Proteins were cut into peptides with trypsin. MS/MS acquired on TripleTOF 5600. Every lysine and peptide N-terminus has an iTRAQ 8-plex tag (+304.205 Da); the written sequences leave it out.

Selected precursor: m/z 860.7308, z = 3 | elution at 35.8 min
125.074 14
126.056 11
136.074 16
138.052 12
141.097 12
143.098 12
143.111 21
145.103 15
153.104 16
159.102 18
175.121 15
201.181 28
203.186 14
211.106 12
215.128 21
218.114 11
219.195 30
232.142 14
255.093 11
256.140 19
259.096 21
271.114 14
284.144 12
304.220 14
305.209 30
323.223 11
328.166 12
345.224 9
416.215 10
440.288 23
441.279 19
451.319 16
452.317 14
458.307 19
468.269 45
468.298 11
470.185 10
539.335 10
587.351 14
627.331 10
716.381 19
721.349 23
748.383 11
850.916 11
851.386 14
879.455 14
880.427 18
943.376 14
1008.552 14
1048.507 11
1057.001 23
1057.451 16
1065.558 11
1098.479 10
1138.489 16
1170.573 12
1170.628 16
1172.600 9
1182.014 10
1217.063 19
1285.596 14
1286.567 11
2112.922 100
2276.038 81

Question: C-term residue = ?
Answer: Arginine [R].

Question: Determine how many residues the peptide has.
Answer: Length: 18 residues.

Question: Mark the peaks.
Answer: 175.121 [y1 +R] | 232.142 [y2 +G] | 345.224 [y3 +L] | 458.307 [y4 +L] | 587.351 [y5 +E] | 716.381 [y6 +E] | 879.455 [y7 +Y] | 1170.573 [y9 +YQ] | 1285.596 [y10 +D] | 721.349 [y11^2 +R] | 2112.922 [y17] | 1057.001 [y17^2] | 468.269 [b1 +Y] | 851.386 [b11^2] | 441.279 [y4-17] | 440.288 [a1] | 136.074 [imm. Y] | 305.209 [intact tag]

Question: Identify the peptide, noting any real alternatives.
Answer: {"YPWEGSDRDYQYEELLGR": 0.99}

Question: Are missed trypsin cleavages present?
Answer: Uncut after R8; total 1.